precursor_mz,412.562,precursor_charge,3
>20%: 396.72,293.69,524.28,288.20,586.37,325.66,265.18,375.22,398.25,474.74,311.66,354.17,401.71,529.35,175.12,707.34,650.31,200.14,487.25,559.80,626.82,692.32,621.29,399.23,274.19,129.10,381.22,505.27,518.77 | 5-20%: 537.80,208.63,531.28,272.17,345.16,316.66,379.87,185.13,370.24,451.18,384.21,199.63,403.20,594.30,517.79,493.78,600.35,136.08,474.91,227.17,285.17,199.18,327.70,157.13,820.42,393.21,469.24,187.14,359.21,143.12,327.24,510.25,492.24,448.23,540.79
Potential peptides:
  AKASEYGLQLR (99%)
Chemical formula: C54H90N16O17
Calculated mass: 1234.6670 Da
Share of listed intensity explained: 60%
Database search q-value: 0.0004
Neutral mass: 1234.664 Da
Peak assignments:
m/z 293.69: y5++
m/z 288.20: y2
m/z 586.37: y5
m/z 325.66: b6++
m/z 265.18: y4++
m/z 375.22: y6++
m/z 398.25: y3-H2O
m/z 474.74: b9++
m/z 354.17: b7++
m/z 401.71: b8-H2O++
m/z 529.35: y4
m/z 175.12: y1
m/z 707.34: b7
m/z 650.31: b6
m/z 200.14: b2
m/z 487.25: b5
m/z 399.23: y3-NH3
m/z 518.77: y9++
m/z 208.63: y3++
m/z 531.28: b10++
m/z 345.16: b7-H2O++
m/z 316.66: b6-H2O++
m/z 451.18: internal ASEY
m/z 136.08: immonium Y
m/z 285.17: y5-NH3++
m/z 820.42: b8
m/z 469.24: b5-H2O

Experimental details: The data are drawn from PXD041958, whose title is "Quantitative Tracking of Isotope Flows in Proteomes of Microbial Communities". Experimental condition: organism: acid mine drainage microbial community; material: biofilm; time: time point 0; setting: laboratory bioreactor, 40 °C, aerobic. Digestion of the proteins employed trypsin. The instrument was LTQ Orbitrap Velos, and the fragmentation method was CID.